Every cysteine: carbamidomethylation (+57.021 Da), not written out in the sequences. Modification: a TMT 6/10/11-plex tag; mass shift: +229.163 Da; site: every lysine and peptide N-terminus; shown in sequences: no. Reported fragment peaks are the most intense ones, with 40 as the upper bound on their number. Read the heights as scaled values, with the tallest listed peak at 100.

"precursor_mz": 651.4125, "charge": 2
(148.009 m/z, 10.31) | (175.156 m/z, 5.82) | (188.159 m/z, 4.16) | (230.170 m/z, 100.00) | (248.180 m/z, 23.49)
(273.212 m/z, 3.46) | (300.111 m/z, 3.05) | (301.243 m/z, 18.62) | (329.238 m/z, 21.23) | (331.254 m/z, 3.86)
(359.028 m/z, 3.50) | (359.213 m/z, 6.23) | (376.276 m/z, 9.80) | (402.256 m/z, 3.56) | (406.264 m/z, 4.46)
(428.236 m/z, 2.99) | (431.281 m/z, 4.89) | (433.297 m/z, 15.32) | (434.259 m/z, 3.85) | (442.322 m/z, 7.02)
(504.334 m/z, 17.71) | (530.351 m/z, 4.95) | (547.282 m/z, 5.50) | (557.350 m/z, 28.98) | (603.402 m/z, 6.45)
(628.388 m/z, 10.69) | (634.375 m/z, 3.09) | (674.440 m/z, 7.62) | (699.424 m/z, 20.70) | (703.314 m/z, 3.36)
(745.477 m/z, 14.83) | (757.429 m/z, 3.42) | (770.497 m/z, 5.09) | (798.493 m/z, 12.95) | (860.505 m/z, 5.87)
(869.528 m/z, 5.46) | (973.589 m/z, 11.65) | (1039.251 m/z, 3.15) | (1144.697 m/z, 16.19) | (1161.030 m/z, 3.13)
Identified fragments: cleaved tag 230.170; a1 301.243; b1 329.238; y1 376.276; y2 433.297; b2 442.322; y3 504.334; b3 557.350; y4 603.402; b4 628.388; y5 674.440; b5 699.424; y6 745.477; a6 770.497; b6 798.493; y7 860.505; b7 869.528; y8 973.589
Best hit: VLDAAVAGK (very high)
Chemical formula: C53[13C]8H106N12[15N]2O16; Bond coverage: 8 of 8; Observed mass: 1300.810 Da

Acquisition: Protease used: trypsin. Recorded on Orbitrap Fusion Lumos.